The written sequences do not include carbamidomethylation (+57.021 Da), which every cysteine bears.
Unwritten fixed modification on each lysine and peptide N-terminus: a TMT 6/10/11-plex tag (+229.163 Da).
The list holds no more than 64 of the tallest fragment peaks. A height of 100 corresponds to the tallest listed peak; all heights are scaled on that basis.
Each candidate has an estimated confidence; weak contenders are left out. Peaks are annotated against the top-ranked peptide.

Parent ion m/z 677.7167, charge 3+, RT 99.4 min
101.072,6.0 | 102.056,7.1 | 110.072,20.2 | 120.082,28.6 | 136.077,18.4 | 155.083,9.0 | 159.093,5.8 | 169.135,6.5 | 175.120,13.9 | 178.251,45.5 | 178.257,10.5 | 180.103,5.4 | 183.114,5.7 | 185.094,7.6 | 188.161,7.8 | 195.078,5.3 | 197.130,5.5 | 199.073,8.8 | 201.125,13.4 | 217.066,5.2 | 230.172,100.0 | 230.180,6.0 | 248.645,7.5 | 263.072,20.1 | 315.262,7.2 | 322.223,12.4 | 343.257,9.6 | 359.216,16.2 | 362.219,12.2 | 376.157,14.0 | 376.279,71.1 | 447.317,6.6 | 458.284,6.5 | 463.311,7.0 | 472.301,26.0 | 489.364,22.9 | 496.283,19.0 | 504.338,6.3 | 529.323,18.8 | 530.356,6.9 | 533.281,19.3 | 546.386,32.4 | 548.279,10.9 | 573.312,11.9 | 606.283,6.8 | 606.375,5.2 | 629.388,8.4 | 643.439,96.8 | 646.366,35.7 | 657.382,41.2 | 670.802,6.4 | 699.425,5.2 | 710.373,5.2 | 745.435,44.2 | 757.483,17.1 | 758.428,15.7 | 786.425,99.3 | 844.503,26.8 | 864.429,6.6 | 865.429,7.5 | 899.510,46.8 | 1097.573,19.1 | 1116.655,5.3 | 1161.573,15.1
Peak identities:
m/z 376.279: y1
m/z 489.364: y2
m/z 546.386: y3
m/z 643.439: y4
m/z 322.223: y4 2+
m/z 757.483: y5
m/z 359.216: b1
m/z 472.301: b2
m/z 529.323: b3
m/z 657.382: b4
m/z 786.425: b5
m/z 899.510: b6
m/z 1161.573: b8
m/z 1097.573: b8-CH4SO
m/z 629.388: a4
m/z 758.428: a5
m/z 155.083: PG internal
m/z 263.072: M[Oxidation]D internal
m/z 376.157: LM[Oxidation]D internal
m/z 101.072: immonium Q
m/z 102.056: immonium E
m/z 230.172: tag ion
Interpretation: EIGQELM[Oxidation]DLNPGIK
ID confidence: firm
Mods: oxidation on M7
Monoisotopic mass: 2030.1124 Da
Precursor mass error: +7.8 ppm
Explained intensity: 59%
Backbone bonds with an ion: 12 of 13
Protein: Putative 2-succinyl-6-hydroxy-2,4-cyclohexadiene-1-carboxylate synthase (menH, B8FTY9)
Location: 221-234
Protein's organism: Desulfitobacterium hafniense
Neutral mass: 2030.128 Da
Order not shown by the fragments: M7-D8

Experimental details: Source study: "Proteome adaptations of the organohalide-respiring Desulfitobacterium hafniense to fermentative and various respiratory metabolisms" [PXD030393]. Organism of origin: Desulfitobacterium hafniense DCB-2. Protease: trypsin. Instrument: Orbitrap Fusion Lumos; fragmentation: HCD.